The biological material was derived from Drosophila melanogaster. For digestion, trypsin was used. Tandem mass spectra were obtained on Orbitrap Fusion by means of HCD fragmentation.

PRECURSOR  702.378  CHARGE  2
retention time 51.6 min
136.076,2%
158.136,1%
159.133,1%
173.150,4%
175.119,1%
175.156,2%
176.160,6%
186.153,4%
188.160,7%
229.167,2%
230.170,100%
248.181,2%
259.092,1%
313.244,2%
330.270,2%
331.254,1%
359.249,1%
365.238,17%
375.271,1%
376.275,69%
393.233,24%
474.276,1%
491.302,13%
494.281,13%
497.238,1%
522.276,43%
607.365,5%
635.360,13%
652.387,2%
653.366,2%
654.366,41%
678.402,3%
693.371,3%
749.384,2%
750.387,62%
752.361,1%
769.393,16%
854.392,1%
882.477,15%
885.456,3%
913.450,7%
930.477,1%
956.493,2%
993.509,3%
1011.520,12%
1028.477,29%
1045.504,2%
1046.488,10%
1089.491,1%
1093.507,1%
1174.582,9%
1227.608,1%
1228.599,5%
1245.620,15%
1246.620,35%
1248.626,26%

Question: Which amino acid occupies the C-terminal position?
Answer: Lysine [K].

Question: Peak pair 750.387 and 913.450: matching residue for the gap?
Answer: The gap equals 163.063 and corresponds to tyrosine (Y), which has a residue mass of 163.063.

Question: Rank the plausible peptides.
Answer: (+229.16)-YELDYDK(+229.16)
Chance of being right: 99%
Could also be: none in contention

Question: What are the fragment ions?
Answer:
376.275,y1 +K(+229.16)
491.302,y2 +D
654.366,y3 +Y
769.393,y4 +D
882.477,y5 +L
1011.520,y6 +E
393.233,b1 +(+229.16)-Y
522.276,b2 +E
635.360,b3 +L
750.387,b4 +D
913.450,b5 +Y
1028.477,b6 +D
359.249,y1-17
474.276,y2-17
752.361,y4-17
993.509,y6-18
365.238,a1
494.281,a2
607.365,a3
885.456,a5
693.371,parent-18^2
136.076,immonium Y
230.170,intact tag

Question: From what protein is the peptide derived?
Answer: IP11040p (Dmel\CG18547, Q9VGF3), residues 106 to 112.

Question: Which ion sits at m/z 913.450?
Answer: That's b5 at m/z 913.450, in other words the first 5 residues (YELDY), charge 1+.